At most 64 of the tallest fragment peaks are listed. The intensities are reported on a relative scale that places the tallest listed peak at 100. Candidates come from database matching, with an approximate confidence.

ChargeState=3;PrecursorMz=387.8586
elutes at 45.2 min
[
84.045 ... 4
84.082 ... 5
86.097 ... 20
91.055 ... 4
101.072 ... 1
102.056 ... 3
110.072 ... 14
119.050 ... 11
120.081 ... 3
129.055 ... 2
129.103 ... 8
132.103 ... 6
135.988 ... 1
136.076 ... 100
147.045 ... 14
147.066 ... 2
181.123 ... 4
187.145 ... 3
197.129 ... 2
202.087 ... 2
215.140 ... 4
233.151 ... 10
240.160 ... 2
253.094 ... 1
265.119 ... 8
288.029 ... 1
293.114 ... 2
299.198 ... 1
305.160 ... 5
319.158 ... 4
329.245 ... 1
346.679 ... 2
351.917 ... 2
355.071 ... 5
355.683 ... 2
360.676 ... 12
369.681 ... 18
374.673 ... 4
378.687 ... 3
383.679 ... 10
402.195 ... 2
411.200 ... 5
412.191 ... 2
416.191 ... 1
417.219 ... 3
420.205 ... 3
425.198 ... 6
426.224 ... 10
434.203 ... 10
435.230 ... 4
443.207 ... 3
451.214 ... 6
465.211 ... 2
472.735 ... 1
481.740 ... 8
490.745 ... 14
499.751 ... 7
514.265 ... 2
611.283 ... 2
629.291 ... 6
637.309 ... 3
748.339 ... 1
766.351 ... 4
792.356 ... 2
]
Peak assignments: 132.103 -> y1 +L, 233.151 -> y2 +T, 378.687 -> y6(2+), 435.230 -> y7(2+) +I, 499.751 -> y8(2+) +E, 293.114 -> b2 +YE, 792.356 -> b6, 465.211 -> b7(2+) +H, 215.140 -> y2-18, 369.681 -> y6-18(2+), 426.224 -> y7-18(2+), 490.745 -> y8-18(2+), 265.119 -> a2, 253.094 -> internal DH, 514.265 -> internal EIRD, 84.045 -> imm. E-18, 86.097 -> imm. L/I, 102.056 -> imm. E, 110.072 -> imm. H, 136.076 -> imm. Y
Putative peptide: YEIRDDHTL (firm)
Molecular formula: C50H76N14O18; Mass error: +6.7 ppm; Cleavages seen: 6 of 8; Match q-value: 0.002; Taxon: Homo sapiens; Order not fixed by the main ion series: R4-D6

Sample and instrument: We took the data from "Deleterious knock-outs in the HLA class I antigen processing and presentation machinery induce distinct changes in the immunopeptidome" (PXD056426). Sample species: Homo sapiens. The sample: strain: HAP1; material: cultured cells; extract: HLA class I immunopeptides (W6/32 immunoprecipitation). No enzymatic digestion preceded the measurement of these peptides. Instrument: Q Exactive HF (fragmentation by HCD).